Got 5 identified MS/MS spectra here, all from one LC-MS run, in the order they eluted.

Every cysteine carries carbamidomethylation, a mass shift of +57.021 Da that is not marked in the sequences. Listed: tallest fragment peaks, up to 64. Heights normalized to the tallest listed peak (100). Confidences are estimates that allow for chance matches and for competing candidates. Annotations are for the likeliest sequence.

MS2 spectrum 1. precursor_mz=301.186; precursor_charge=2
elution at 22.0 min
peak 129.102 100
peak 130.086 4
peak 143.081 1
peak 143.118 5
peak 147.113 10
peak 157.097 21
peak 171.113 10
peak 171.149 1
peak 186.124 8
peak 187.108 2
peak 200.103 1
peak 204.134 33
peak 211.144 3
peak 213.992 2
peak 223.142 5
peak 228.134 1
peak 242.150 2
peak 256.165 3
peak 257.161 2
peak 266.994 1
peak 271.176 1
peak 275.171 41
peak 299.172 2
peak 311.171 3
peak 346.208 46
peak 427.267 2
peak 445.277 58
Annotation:
* 129.102 = a2
* 130.086 = y1-17
* 143.081 = int AA
* 143.118 = int VA-28
* 147.113 = y1
* 157.097 = b2
* 171.113 = int VA
* 186.124 = y2-18
* 187.108 = y2-17
* 200.103 = int AAG
* 204.134 = y2
* 223.142 = y5^2+
* 242.150 = int VAA
* 256.165 = b3
* 257.161 = y3-18
* 275.171 = y3
* 299.172 = int VAAG
* 346.208 = y4
* 445.277 = y5
Potential peptides:
1. GVVAAGK | near certain, 99%
Modifications: none
Bonds covered: 5 of 6

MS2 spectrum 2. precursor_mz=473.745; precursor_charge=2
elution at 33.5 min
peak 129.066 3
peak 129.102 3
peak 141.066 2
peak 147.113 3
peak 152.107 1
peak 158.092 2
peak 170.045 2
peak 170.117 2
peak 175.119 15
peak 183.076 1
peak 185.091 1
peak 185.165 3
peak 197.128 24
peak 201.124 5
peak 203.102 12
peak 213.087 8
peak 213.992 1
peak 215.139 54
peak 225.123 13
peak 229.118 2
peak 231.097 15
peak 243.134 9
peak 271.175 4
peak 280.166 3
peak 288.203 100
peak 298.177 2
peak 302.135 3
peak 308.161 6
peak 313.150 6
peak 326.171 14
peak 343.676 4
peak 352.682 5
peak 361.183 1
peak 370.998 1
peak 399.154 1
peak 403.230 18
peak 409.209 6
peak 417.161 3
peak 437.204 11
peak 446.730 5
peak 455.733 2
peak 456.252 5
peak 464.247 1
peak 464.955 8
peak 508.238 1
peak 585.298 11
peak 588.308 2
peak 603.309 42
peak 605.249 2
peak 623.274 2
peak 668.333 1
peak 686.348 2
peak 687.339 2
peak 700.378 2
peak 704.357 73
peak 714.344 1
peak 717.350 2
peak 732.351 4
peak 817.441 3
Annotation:
* 158.092 = y1-17
* 175.119 = y1
* 201.124 = int DL-28
* 203.102 = int TE-28
* 213.087 = int TE-18
* 215.139 = a2
* 225.123 = b2-18
* 229.118 = int DL
* 231.097 = int TE
* 243.134 = b2
* 271.175 = y2-17
* 288.203 = y2
* 302.135 = int TEA
* 326.171 = b3-18
* 343.676 = y6-18^2+
* 352.682 = y6^2+
* 403.230 = y3
* 417.161 = int TEAD
* 456.252 = y4-18
* 585.298 = y5-18
* 603.309 = y5
* 686.348 = y6-18
* 704.357 = y6
* 817.441 = y7
Potential peptides:
1. Q(deam)LTEADLR | near certain, 99%
Modifications: deamidation on Q1
Bonds covered: 6 of 7

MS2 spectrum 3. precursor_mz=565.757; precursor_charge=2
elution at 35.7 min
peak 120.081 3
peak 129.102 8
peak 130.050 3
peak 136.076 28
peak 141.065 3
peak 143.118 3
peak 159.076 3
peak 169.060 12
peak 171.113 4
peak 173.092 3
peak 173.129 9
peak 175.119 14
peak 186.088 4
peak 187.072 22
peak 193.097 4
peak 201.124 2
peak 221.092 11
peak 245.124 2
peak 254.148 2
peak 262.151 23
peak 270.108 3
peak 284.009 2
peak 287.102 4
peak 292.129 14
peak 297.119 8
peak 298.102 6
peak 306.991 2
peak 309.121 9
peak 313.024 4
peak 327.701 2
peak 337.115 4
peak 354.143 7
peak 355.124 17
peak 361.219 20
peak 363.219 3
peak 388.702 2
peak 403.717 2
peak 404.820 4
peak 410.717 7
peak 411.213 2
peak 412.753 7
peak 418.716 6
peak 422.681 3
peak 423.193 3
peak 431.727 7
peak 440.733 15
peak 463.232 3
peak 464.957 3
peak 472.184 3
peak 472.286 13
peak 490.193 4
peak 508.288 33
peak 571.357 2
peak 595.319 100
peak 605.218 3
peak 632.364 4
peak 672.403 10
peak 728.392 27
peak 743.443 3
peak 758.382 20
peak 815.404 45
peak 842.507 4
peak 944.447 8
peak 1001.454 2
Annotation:
* 120.081 = Imm-F
* 136.076 = Imm-Y
* 159.076 = a2
* 169.060 = b2-18
* 175.119 = y1
* 187.072 = b2
* 193.097 = int GY-28
* 221.092 = int GY
* 245.124 = y2-17
* 262.151 = y2
* 298.102 = b3-18
* 355.124 = b4-18
* 361.219 = y3
* 508.288 = y4
* 595.319 = y5
* 605.218 = b6-18
* 758.382 = y6
* 815.404 = y7
* 944.447 = y8
Potential peptides:
1. EGQ(deam)GYSFVSR | near certain, 99%
Modifications: deamidation on Q3
Bonds covered: 8 of 9

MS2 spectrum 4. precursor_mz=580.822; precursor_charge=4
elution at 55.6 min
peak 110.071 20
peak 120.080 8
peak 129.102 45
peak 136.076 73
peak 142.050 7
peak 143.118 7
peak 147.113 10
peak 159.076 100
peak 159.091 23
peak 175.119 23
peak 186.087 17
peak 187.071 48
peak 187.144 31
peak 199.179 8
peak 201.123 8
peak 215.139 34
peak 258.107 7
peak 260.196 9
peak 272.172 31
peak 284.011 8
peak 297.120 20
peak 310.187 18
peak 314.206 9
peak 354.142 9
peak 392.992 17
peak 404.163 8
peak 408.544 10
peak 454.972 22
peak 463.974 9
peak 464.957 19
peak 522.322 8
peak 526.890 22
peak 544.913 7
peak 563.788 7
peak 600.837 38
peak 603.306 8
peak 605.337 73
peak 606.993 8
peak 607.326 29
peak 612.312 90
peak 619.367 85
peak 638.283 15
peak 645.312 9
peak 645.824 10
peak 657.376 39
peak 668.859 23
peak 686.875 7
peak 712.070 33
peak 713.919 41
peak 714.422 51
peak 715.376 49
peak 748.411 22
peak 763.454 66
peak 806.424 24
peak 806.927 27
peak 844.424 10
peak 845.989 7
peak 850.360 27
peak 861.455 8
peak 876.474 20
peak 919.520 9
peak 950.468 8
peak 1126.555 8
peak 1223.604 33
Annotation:
* 110.071 = Imm-H
* 136.076 = Imm-Y
* 159.076 = a2
* 175.119 = y1
* 187.071 = b2
* 258.107 = int QE
* 272.172 = y2
* 310.187 = y5^2+
* 408.544 = y10^3+
* 522.322 = y4
* 563.788 = y9^2+
* 603.306 = y10-18^2+
* 612.312 = y10^2+
* 619.367 = y5
* 668.859 = y11^2+
* 712.070 = y19^3+
* 748.411 = y6
* 845.989 = y14^2+
* 876.474 = y7
* 1126.555 = y9
* 1223.604 = y10
Potential peptides:
1. N(deam)ASGSVILKILPSYQEPHLPR | very likely, 95%
Modifications: deamidation on N1
Bonds covered: 11 of 20

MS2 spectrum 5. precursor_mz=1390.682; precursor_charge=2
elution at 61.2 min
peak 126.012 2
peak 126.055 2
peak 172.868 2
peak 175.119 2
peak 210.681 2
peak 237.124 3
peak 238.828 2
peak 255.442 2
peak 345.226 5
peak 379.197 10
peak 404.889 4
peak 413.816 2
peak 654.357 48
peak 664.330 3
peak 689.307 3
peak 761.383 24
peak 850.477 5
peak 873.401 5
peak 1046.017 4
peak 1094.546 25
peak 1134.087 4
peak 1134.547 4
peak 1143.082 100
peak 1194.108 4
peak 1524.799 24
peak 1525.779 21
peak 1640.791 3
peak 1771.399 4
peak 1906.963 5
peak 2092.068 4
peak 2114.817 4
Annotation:
* 175.119 = y1
* 237.124 = a2
* 345.226 = y3
* 379.197 = int PPPS
* 654.357 = y6
* 689.307 = b6
* 850.477 = y8
* 873.401 = b8
* 1046.017 = y20^2+
* 1094.546 = y21^2+
* 1134.087 = y22-18^2+
* 1143.082 = y22^2+
* 1524.799 = y14
* 1906.963 = y18
Potential peptides:
1. TYETPPPSPGLDPTFSNQPVPPDAVR picked at isotope +1 | very likely, 90%
Modifications: none
Bonds covered: 9 of 25

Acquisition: Material from Homo sapiens was analysed. Protease for the digest: trypsin. Tandem mass spectra were obtained by HCD.